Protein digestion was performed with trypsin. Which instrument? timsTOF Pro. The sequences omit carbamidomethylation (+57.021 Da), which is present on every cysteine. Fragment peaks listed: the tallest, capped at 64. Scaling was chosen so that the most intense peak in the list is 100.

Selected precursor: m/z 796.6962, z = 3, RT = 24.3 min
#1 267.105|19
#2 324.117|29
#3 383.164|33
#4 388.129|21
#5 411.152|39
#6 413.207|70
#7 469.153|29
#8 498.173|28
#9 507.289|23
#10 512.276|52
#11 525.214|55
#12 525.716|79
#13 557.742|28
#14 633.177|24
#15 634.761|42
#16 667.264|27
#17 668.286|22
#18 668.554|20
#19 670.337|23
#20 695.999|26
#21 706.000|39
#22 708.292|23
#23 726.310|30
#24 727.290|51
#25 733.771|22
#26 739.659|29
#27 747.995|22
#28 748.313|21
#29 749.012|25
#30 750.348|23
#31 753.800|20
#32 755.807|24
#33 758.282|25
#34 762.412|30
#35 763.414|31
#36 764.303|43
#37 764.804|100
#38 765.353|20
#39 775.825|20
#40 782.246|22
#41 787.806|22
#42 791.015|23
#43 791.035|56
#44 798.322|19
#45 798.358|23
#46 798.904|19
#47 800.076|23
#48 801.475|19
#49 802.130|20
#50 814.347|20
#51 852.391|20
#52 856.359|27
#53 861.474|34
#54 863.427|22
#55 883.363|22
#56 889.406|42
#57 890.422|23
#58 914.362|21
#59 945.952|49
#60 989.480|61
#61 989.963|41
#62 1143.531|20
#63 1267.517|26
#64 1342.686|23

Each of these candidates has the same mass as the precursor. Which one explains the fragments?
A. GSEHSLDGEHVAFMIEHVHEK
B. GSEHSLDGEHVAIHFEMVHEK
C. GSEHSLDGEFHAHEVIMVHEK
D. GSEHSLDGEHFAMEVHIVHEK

Choose D, GSEHSLDGEHFAMEVHIVHEK.

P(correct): 99%
Peaks accounted for: 383.164 = b8-H2O(2+), 411.152 = b4, 413.207 = y3, 512.276 = y4, 525.214 = b10(2+), 670.337 = y11(2+), 708.292 = b7-H2O, 726.310 = b7, 762.412 = y6, 764.303 = b14(2+), 791.035 = precursor-NH3(3+), 861.474 = y7, 889.406 = y15(2+), 945.952 = y16(2+), 989.480 = y17(2+), 1267.517 = b12